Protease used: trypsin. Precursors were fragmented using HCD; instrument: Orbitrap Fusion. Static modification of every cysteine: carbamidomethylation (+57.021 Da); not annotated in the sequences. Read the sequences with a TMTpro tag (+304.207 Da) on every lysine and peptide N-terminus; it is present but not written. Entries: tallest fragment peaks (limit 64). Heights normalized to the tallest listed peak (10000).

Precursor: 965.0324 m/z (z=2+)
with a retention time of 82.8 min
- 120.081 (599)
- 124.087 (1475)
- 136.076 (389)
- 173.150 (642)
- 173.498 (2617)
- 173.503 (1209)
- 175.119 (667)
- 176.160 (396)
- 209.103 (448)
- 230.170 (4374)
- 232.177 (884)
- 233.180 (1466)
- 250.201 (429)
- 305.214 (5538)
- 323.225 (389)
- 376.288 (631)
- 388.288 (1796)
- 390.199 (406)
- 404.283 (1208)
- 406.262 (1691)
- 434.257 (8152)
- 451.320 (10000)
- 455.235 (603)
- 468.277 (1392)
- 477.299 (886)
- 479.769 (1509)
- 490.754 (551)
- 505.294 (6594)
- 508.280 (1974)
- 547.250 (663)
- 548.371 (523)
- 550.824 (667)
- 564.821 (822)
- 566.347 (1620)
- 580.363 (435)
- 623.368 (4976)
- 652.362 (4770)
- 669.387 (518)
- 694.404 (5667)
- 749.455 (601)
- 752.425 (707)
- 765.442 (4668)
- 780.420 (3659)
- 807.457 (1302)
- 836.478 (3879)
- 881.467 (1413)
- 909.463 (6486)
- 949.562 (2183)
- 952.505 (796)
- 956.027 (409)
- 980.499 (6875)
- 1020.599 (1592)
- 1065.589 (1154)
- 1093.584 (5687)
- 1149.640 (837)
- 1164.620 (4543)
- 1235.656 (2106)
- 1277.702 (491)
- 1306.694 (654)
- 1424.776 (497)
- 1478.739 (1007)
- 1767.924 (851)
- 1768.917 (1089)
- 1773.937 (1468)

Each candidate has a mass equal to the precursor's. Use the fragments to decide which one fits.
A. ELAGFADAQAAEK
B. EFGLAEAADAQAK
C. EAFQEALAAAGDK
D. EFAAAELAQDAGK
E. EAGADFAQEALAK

Candidate C.

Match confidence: 99%
Marked peaks: y_1 451.320 | b_1 434.257 | b_6 980.499 | b_2 505.294 | b_5 909.463 | b_7 1093.584 | y_4 694.404 | tag ion 305.214 | y_3 623.368 | b_3 652.362 | y_5 765.442 | b_8 1164.620 | y_6 836.478 | b_4 780.420 | y_7 949.562 | b_9 1235.656 | a_1 406.262 | y_2 566.347 | y_8 1020.599 | a_5 881.467 | a_7 1065.589 | b_12 1478.739 | a_2 477.299 | y_9 1149.640 | a_6 952.505 | a_4 752.425 | b_10 1306.694 | imm(F) 120.081 | y_11 1424.776 | y_10 1277.702 | p-H2O 2+ 956.027